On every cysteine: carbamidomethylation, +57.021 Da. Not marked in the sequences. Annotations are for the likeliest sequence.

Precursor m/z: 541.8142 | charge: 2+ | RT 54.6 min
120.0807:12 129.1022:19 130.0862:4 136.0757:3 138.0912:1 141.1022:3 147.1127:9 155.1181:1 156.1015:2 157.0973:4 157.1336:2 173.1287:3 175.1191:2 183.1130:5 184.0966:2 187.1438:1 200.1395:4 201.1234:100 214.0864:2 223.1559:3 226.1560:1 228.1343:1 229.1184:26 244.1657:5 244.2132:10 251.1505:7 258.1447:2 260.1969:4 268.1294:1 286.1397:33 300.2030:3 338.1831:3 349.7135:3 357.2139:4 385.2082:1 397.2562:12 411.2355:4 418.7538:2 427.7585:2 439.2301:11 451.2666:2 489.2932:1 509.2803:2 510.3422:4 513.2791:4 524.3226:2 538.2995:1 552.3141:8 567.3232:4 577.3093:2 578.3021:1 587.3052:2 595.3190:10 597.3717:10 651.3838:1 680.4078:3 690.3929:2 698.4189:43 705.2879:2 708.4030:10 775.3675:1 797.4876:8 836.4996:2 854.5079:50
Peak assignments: 147.1127 (y(1) +K), 260.1969 (y(2) +I), 397.2562 (y(3) +H), 510.3422 (y(4) +L), 597.3717 (y(5) +S), 698.4189 (y(6) +T), 349.7135 (y(6)^2), 797.4876 (y(7) +V), 854.5079 (y(8) +G), 427.7585 (y(8)^2), 229.1184 (b(2) +DL), 286.1397 (b(3) +G), 385.2082 (b(4) +V), 129.1022 (y(1)-H2O), 130.0862 (y(1)-NH3), 680.4078 (y(6)-H2O), 836.4996 (y(8)-H2O), 418.7538 (y(8)-H2O^2), 268.1294 (b(3)-H2O), 201.1234 (a(2)), 258.1447 (a(3)), 357.2139 (a(4)), 157.0973 (internal GV), 223.1559 (internal LH-CO), 251.1505 (internal LH), 338.1831 (internal SLH), 439.2301 (internal TSLH), 451.2666 (internal SLHI)
Peptide matches:
1. DLGVTSLHIK | 99%
Modified residues: none; Chemical formula: C48H83N13O15; Monoisotopic mass: 1081.6132 Da; Precursor error: +0.6 ppm; Explained intensity: 75%; Cleavages seen: 8 of 9; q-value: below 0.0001; Source protein: Ribosomal protein S14, putative (EHI_012360, B1N2I3); Position in protein: 82-91; Taxon: Entamoeba histolytica; Stretches of unproven order: D1-L2

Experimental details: Source organism: Entamoeba histolytica HM-1:IMSS. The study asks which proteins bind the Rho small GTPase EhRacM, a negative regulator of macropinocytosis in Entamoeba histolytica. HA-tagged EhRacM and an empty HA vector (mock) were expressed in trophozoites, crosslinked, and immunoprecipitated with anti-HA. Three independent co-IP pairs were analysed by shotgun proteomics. Conditions of this sample: strain: HM-1:IMSS; material: trophozoites; genotype: HA-EhRacM overexpression; treatment: DSP crosslinking; medium: BIS medium; extract: anti-HA co-immunoprecipitation eluate. The enzyme used for digestion was trypsin. Spectra from Orbitrap Fusion Lumos.